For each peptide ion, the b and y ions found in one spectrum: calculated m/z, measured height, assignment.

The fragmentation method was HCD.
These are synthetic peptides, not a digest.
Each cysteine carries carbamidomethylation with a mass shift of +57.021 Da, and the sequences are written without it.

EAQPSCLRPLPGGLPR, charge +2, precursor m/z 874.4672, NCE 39
175.119	35	y1
201.087	7	b2
272.172	30	y2
329.146	11	b3
385.256	2	y3
442.277	3	y4
499.299	4	y5
538.340	7	y10^2+
596.352	44	y6
618.356	3	y11^2+
709.436	5	y7
710.398	19	y13^2+
774.427	4	y14^2+
806.488	100	y8
809.946	17	y15^2+
942.446	7	b8
1152.583	4	b10
1363.679	8	b13
1419.789	2	y13
1476.763	7	b14

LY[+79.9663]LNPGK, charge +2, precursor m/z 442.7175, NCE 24
147.113	20	y1
204.134	11	y2
301.187	100	y3
357.121	92	b2
415.230	28	y4
470.205	31	b3
528.314	83	y5
584.248	54	b4
681.301	2	b5
738.322	12	b6
771.344	75	y6

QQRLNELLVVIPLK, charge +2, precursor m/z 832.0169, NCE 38
147.113	46	y1
257.124	1	b2
260.197	33	y2
357.250	100	y3
413.226	4	b3
441.743	46	b7^2+
470.334	8	y4
498.285	29	b8^2+
526.310	2	b4
547.819	9	b9^2+
640.353	3	b5
769.395	21	b6
882.479	31	b7
995.563	45	b8
1094.632	44	b9
1193.700	49	b10
1306.784	22	b11

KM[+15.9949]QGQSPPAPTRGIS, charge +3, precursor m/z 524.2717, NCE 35
106.050	4	y1
231.112	2	b4^2+
276.138	4	b2
295.142	6	b5^2+
315.682	25	y6^2+
338.658	14	b6^2+
351.201	1	y7^2+
387.184	13	b7^2+
399.727	22	y8^2+
404.196	4	b3
432.257	2	y4
435.711	3	b8^2+
448.253	97	y9^2+
533.304	5	y5
584.309	2	y12^2+
589.276	11	b5
630.357	87	y6
676.308	41	b6
701.394	25	y7
798.447	100	y8
895.500	11	y9
941.451	1	b9
982.532	1	y10

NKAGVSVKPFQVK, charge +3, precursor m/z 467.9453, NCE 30
147.113	18	y1
243.145	11	b2
246.181	9	y2
309.684	27	y5^2+
314.182	8	b3
373.732	8	y6^2+
374.240	8	y3
466.782	12	y8^2+
470.272	7	b5
514.798	1	b10^2+
516.316	2	y9^2+
521.308	8	y4
544.827	25	y10^2+
557.304	8	b6
580.345	87	y11^2+
618.361	100	y5
628.362	4	b12^2+
644.393	14	y12^2+
656.373	14	b7
746.456	16	y6
784.468	2	b8
845.524	5	y7
932.556	8	y8
1088.646	2	y10

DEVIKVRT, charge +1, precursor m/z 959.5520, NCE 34
245.077	53	b2
276.167	13	y2
344.145	100	b3
375.235	11	y3
457.229	26	b4
503.330	10	y4
585.324	3	b5
616.414	5	y5
684.393	33	b6
715.482	41	y6
840.494	27	b7
844.525	81	y7

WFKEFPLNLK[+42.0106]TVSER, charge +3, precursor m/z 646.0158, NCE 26
175.119	4	y1
304.162	3	y2
334.155	3	b2
381.211	9	y6^2+
391.194	18	y3
418.211	9	b6^2+
437.753	17	y7^2+
474.753	5	b7^2+
490.262	22	y4
494.775	8	y8^2+
531.774	11	b8^2+
588.316	4	b9^2+
591.310	100	y5
599.843	15	y10^2+
673.369	7	b10^2+
723.893	3	b11^2+
738.361	19	b5
761.415	60	y6
801.946	14	y13^2+
835.414	1	b6
874.499	27	y7
875.480	14	y14^2+
948.498	11	b7
988.542	24	y8
1062.541	13	b8
1101.626	3	y9
1175.625	13	b9
1198.679	2	y10
1345.747	1	y11

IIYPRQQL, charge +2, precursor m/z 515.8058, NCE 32
132.102	5	y1
227.175	25	b2
321.190	4	y5^2+
402.722	6	y6^2+
544.320	4	y4
641.373	68	y5
804.436	100	y6
917.520	16	y7

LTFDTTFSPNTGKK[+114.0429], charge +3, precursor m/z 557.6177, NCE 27
215.139	32	b2
261.156	8	y1
274.164	2	y4^2+
379.711	100	y6^2+
389.251	4	y2
423.227	26	y7^2+
446.272	17	y3
477.234	6	b4
496.762	3	y8^2+
547.320	20	y4
578.282	4	b5
597.809	7	y10^2+
655.323	5	y11^2+
661.363	23	y5
679.330	9	b6
728.857	19	y12^2+
758.416	73	y6
779.381	12	y13^2+
826.398	5	b7
845.448	30	y7
913.430	5	b8
992.516	9	y8
1093.564	4	y9
1194.611	2	y10

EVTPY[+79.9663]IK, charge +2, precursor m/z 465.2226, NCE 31
147.113	8	y1
229.118	10	b2
260.197	9	y2
300.643	41	y4^2+
351.167	14	y5^2+
503.227	20	y3
600.279	100	y4
701.327	41	y5

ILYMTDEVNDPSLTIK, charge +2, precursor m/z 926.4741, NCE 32
147.113	8	y1
227.175	61	b2
260.197	7	y2
361.245	14	y3
390.239	28	b3
474.329	4	y4
561.361	4	y5
658.413	100	y6
773.440	11	y7
866.396	1	b7
887.483	34	y8
986.552	21	y9
1115.594	15	y10
1230.621	21	y11
1331.669	33	y12
1462.709	15	y13
1625.773	8	y14